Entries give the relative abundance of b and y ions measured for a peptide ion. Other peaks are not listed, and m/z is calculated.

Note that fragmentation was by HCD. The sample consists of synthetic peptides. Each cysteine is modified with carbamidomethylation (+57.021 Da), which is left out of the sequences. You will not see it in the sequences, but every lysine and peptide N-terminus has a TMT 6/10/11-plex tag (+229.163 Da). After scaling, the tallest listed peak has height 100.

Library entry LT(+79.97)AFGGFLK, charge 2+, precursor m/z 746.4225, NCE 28
343.254, 54 b1 / 376.276, 46 y1 / 489.360, 17 y2 / 524.268, 63 b2 /
595.305, 23 b3 / 636.428, 10 y3 / 693.450, 18 y4 / 742.374, 31 b4 /
750.471, 59 y5 / 799.395, 7 b5 / 856.417, 3 b6 / 897.540, 41 y6 /
968.577, 100 y7 / 1003.485, 4 b7 / 1116.569, 6 b8 / 1149.591, 3 y8

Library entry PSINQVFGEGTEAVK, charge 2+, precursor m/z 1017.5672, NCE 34
376.276, 100 y1 / 414.255, 31 b2 / 475.344, 22 y2 / 527.339, 24 b3 /
546.381, 31 y3 / 641.382, 26 b4 / 675.424, 9 y4 / 769.441, 41 b5 /
833.493, 28 y6 / 868.509, 37 b6 / 962.536, 8 y7 / 1015.577, 20 b7 /
1019.557, 28 y8 / 1072.599, 5 b8 / 1166.625, 26 y9 / 1201.641, 13 b9 /
1488.753, 4 b12 / 1507.795, 5 y12 / 1658.859, 4 b14

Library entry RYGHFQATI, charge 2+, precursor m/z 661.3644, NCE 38
132.102, 3 y1 / 233.150, 8 y2 / 372.211, 17 b4(2+) / 386.271, 6 b1 /
432.245, 13 y4 / 445.745, 37 b5(2+) / 509.775, 100 b6(2+) / 545.293, 33 b7(2+) /
549.335, 2 b2 / 579.314, 1 y5 / 595.817, 11 b8(2+) / 606.356, 5 b3 /
743.415, 10 b4 / 890.483, 7 b5 / 1018.542, 3 b6

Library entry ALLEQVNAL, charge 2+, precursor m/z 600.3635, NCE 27
132.102, 5 y1 / 203.139, 17 y2 / 301.207, 1 b1 / 317.182, 14 y3 /
414.291, 8 b2 / 416.250, 3 y4 / 527.375, 33 b3 / 656.418, 36 b4 /
784.477, 100 b5 / 883.545, 51 b6 / 997.588, 15 b7 / 1068.625, 3 b8

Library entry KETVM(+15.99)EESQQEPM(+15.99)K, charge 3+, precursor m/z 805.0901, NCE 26
310.686, 25 y3(2+) / 358.739, 3 b2(2+) / 375.207, 1 y4(2+) / 376.276, 6 y1 /
409.263, 2 b3(2+) / 439.236, 3 y5(2+) / 458.797, 5 b4(2+) / 503.265, 1 y6(2+) /
523.311, 3 y2 / 532.315, 4 b5(2+) / 546.781, 2 y7(2+) / 596.836, 8 b6(2+) /
620.364, 72 y3 / 661.357, 21 b7(2+) / 704.873, 13 b8(2+) / 749.406, 20 y4 /
768.903, 26 b9(2+) / 832.932, 37 b10(2+) / 877.465, 12 y5 / 897.453, 100 b11(2+) /
916.587, 3 b4 / 945.980, 2 b12(2+) / 1005.524, 3 y6 / 1019.497, 2 b13(2+) /
1063.622, 1 b5 / 1092.556, 7 y7 / 1192.665, 1 b6 / 1221.598, 3 y8 /
1321.707, 4 b7 / 1408.739, 2 b8 / 1536.798, 2 b9 / 1793.899, 2 b11

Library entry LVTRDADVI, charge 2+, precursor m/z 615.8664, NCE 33
132.102, 2 y1 / 231.170, 3 y2 / 343.254, 6 b1 / 350.239, 2 b4(2+) /
407.753, 13 b5(2+) / 442.323, 4 b2 / 443.271, 2 b6(2+) / 500.785, 100 b7(2+) /
543.370, 2 b3 / 550.319, 14 b8(2+) / 789.410, 2 y7 / 888.479, 4 y8 /
1000.562, 1 b7

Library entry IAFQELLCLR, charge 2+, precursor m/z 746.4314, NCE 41
175.119, 67 y1 / 288.203, 16 y2 / 343.254, 67 b1 / 414.291, 58 b2 /
448.234, 15 y3 / 561.360, 36 b3 / 674.402, 38 y5 / 689.418, 39 b4 /
803.444, 12 y6 / 818.461, 100 b5 / 931.545, 52 b6 / 1044.629, 12 b7 /
1078.571, 22 y8 / 1149.609, 56 y9 / 1204.660, 2 b8

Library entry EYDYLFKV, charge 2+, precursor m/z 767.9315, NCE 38
359.213, 42 b1 / 475.344, 36 y2 / 522.276, 11 b2 / 622.413, 37 y3 /
637.303, 100 b3 / 709.392, 27 b7(2+) / 735.497, 13 y4 / 800.366, 38 b4 /
898.560, 27 y5 / 913.450, 35 b5 / 1013.587, 12 y6 / 1060.519, 19 b6 /
1176.650, 14 y7

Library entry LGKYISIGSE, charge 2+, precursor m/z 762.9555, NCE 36
148.060, 11 y1 / 235.092, 10 y2 / 292.114, 7 y3 / 343.254, 18 b1 /
400.276, 5 b2 / 405.198, 2 y4 / 492.230, 2 y5 / 517.344, 53 b5(2+) /
560.860, 100 b6(2+) / 617.402, 26 b7(2+) / 645.913, 27 b8(2+) / 689.429, 11 b9(2+) /
757.534, 4 b3 / 920.597, 5 b4 / 1033.681, 3 b5 / 1120.713, 4 b6 /
1125.635, 1 y8 / 1182.657, 4 y9

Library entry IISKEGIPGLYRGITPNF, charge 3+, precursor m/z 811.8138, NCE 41
166.086, 6 y1 / 280.129, 18 y2 / 343.254, 86 b1 / 377.182, 35 y3 /
450.818, 12 b4(2+) / 456.338, 34 b2 / 478.230, 9 y4 / 515.339, 38 b5(2+) /
543.370, 20 b3 / 543.850, 100 b6(2+) / 600.392, 50 b7(2+) / 648.918, 2 b8(2+) /
677.429, 26 b9(2+) / 733.971, 13 b10(2+) / 804.436, 3 y7 / 815.503, 7 b11(2+) /
893.553, 1 b12(2+) / 922.064, 2 b13(2+) / 946.036, 2 y15(2+) / 967.500, 3 y8 /
989.552, 4 y16(2+) / 1029.130, 1 b15(2+) / 1029.671, 5 b5 / 1046.094, 5 y17(2+) /
1080.584, 2 y9 / 1086.692, 10 b6 / 1137.605, 5 y10 / 1199.776, 7 b7 /
1234.658, 53 y11 / 1347.742, 3 y12 / 1404.763, 11 y13 / 1533.806, 4 y14

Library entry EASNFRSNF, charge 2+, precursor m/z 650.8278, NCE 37
166.086, 13 y1 / 280.129, 6 y2 / 359.213, 44 b1 / 430.250, 28 b2 /
467.751, 27 b6(2+) / 511.267, 10 b7(2+) / 517.282, 35 b3 / 523.262, 8 y4 /
568.288, 15 b8(2+) / 631.325, 100 b4 / 670.331, 9 y5 / 778.393, 55 b5 /
871.406, 16 y7 / 942.443, 59 y8